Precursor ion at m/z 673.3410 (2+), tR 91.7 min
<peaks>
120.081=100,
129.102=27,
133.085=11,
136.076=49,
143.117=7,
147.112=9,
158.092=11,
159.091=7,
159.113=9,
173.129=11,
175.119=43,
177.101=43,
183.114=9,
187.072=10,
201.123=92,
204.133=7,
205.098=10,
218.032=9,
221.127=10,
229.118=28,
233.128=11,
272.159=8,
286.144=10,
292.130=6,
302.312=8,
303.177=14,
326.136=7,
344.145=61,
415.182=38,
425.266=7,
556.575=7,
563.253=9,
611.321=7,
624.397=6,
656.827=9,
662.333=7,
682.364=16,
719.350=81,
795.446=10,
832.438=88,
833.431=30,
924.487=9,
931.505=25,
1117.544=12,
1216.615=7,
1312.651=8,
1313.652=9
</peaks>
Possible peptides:
1. DLDAVLGVMEGAR (almost certain, 99%)
Elemental formula: C56H96N16O20S; Bonds covered: 9 of 12; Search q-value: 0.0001; Source protein: 5'-3' exonuclease PLD4 (Pld4, Q8BG07)
Interpreted peaks: 175.12 [y1] | 303.18 [y3] | 563.25 [y5] | 662.33 [y6] | 719.35 [y7] | 832.44 [y8] | 931.51 [y9] | 229.12 [b2] | 344.15 [b3] | 415.18 [b4] | 158.09 [y1-NH3] | 326.14 [b3-H2O] | 201.12 [a2] | 187.07 [internal DA]

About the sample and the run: Source organism: Mus musculus. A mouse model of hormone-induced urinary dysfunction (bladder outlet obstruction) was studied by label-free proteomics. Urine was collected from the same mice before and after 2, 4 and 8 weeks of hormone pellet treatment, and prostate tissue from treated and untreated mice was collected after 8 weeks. Sample details: material: prostate; treatment: untreated; time: 8 weeks. Enzyme: trypsin. MS2 spectra: HCD, acquired on Q Exactive.